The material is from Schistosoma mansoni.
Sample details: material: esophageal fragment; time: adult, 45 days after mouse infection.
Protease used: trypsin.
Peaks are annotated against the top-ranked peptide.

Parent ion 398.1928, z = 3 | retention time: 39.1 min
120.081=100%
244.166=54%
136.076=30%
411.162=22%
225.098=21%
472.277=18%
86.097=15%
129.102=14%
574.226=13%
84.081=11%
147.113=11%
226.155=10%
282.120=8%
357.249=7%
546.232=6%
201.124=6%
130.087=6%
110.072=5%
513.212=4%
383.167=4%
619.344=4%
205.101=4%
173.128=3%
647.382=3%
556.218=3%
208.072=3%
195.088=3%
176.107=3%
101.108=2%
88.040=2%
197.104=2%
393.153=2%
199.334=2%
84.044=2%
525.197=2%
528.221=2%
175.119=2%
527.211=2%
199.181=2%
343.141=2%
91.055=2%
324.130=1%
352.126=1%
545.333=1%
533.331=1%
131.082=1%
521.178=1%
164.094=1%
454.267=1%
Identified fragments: 147.11 y1, 244.17 y2, 357.25 y3, 472.28 y4, 619.34 y5, 225.10 b2, 282.12 b3, 411.16 b4, 574.23 b5, 129.10 y1-18, 130.09 y1-17, 226.16 y2-18, 454.27 y4-18, 393.15 b4-18, 556.22 b5-18, 197.10 a2, 383.17 a4, 546.23 a5, 195.09 int(HG), 324.13 int(HGE), 84.04 imm. E-18, 84.08 imm. K-17, 86.10 imm. L/I, 88.04 imm. D, 101.11 imm. K, 110.07 imm. H, 120.08 imm. F, 136.08 imm. Y
Plausible peptides:
#1 SHGEYFDLPK	99%
Modifications: none; Monoisotopic mass: 1191.5560 Da; Precursor mass error: +0.4 ppm; Intensity explained: 89%; Bonds covered: 8 of 9; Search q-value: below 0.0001; Taxon: Schistosoma mansoni; Neutral mass: 1191.557 Da